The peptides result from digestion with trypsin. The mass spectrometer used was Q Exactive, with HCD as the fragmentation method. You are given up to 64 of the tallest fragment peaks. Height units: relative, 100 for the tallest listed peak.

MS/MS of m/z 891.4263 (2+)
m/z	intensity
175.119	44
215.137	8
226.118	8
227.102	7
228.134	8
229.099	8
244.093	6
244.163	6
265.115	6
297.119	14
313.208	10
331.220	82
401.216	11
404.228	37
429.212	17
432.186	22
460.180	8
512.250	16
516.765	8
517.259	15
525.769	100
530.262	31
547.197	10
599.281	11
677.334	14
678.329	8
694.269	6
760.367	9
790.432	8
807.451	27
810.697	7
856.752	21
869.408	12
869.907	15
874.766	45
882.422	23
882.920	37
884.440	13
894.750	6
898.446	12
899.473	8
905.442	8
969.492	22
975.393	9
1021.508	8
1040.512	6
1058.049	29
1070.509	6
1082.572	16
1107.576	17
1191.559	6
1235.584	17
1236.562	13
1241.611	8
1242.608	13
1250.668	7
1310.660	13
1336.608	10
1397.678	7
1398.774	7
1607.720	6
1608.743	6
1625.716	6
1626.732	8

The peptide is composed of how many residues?
It contains 15 residues.

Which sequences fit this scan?
(pyro)-QGLFTSDQDLFTDRR (99%)

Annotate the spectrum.
175.119 (y1); 244.093 (int. DQ); 265.115 (b3-NH3); 313.208 (y2-H2O); 331.220 (y2); 401.216 (a4); 429.212 (b4); 512.250 (b5-H2O); 516.765 (y8-H2O++); 517.259 (y8-NH3++); 525.769 (y8++); 530.262 (b5); 599.281 (b6-H2O); 677.334 (y11++); 790.432 (y6-NH3); 807.451 (y6); 882.422 (prec-H2O++); 882.920 (prec-NH3++); 905.442 (y7-NH3); 975.393 (b9); 1235.584 (y10-NH3); 1336.608 (b12); 1607.720 (b14)

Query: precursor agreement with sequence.
By calculation the m/z is 891.4263, which means an error of 0.0 ppm.

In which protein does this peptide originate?
Peroxidase (LOC104240419, A0A1U7XRM6, Nicotiana sylvestris), residues 269 to 283 (shared; other genes: 3).

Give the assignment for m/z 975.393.
m/z 975.393 = b9; the first 9 residues (QGLFTSDQD), charge 1+.